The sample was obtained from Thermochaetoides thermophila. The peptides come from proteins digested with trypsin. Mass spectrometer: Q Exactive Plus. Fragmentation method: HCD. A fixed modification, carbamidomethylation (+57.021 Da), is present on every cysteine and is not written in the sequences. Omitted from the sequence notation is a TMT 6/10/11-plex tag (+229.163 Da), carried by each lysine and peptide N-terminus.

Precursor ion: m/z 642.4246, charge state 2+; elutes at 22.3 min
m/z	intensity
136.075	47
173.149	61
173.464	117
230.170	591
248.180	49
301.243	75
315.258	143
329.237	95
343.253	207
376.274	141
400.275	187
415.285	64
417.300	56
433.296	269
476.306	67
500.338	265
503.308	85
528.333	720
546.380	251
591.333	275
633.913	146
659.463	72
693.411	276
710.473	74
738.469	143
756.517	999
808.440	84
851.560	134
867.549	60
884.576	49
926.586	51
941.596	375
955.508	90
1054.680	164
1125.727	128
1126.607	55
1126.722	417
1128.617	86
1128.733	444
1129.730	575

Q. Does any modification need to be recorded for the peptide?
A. Nope.

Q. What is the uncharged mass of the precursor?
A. A neutral mass of 1282.835 Da follows from (m/z − 1.00728) × 2.

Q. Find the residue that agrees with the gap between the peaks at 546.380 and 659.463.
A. The spacing comes out at 113.083. That corresponds to leucine or isoleucine (L/I), residue mass 113.084.

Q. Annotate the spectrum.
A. 376.274 is y1 +K | 433.296 is y2 +G | 546.380 is y3 +L | 659.463 is y4 +I | 756.517 is y5 +P | 884.576 is y6 +Q | 941.596 is y7 +G | 343.253 is b1 +L | 400.275 is b2 +G | 528.333 is b3 +Q | 738.469 is b5 +PI | 851.560 is b6 +L | 415.285 is y2-H2O | 867.549 is y6-NH3 | 315.258 is a1 | 500.338 is a3 | 710.473 is a5 | 633.913 is precursor-NH3++ | 230.170 is whole tag

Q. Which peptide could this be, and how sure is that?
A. LGQPILGK
Match confidence: very high, 99%

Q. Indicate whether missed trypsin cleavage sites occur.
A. Missed cleavages: none.

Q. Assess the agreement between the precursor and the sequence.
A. m/z (calc) = 642.4262; error = -2.5 ppm.